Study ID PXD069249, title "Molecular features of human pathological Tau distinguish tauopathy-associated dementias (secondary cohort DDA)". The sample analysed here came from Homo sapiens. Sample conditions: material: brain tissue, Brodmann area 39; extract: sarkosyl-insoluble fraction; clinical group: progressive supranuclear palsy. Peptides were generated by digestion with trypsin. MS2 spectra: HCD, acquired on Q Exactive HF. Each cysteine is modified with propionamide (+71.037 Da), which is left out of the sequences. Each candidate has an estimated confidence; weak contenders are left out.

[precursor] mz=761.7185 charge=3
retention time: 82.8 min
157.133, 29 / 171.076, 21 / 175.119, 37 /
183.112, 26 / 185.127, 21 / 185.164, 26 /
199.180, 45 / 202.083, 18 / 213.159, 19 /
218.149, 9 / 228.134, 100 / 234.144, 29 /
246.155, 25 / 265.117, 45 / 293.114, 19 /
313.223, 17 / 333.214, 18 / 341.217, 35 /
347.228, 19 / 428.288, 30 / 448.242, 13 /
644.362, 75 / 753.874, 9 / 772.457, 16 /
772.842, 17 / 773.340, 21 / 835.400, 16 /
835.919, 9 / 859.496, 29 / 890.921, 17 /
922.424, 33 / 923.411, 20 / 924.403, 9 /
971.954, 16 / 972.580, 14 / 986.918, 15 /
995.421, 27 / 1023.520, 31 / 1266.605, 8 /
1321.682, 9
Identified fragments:
234.14,y2 +SK
333.21,y3 +V
448.24,y4 +D
644.36,y6 +PV
772.46,y7 +K
859.50,y8 +S
972.58,y9 +L
835.40,y15++
922.42,y16++ +C
971.95,y17++ +V
228.13,b3 +GAV
341.22,b4 +L
313.22,a4
Leading candidate: GAVLVCDM[Oxidation]SSNFLSKPVDVSK (0.99)
Molecular formula: C98H163N25O33S2; Calculated mass: 2282.1287 Da; Mass error: +2.2 ppm; Bonds covered: 11 of 20; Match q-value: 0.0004; Protein match: Phosphoserine aminotransferase (PSAT1, Q9Y617); Location: 170-190; Taxon: Homo sapiens; Order taken from the database: G1-V3, D7-F12, P16-V17, S20-K21